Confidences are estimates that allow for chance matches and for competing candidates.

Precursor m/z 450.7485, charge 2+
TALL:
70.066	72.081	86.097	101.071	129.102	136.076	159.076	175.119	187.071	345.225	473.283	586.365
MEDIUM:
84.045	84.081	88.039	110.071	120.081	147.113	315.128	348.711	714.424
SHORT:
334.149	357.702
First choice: DAQIQGLR
Match confidence: 99%
Mods: none; Theoretical neutral mass: 899.4825 Da; Error: -0.0 ppm; Intensity explained: 65%; Backbone bonds with an ion: 5 of 7
What each peak is: 101.071 (imm Q) | 86.097 (imm L/I) | 159.076 (a2) | 586.365 (y5) | 473.283 (y4) | 175.119 (y1) | 187.071 (b2) | 345.225 (y3) | 714.424 (y6) | 315.128 (b3) | 84.045 (imm Q-17) | 88.039 (a1)

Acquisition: Sample source (organism): Pseudomonas putida KT2440. Experimental condition: strain: PaW85 (KT2440 isogenic); material: whole cells; genotype: truA deletion; medium: M9 glucose + casamino acids; time: mid-log phase. Enzyme used for proteolysis: trypsin. Acquisition was done on LTQ Orbitrap XL.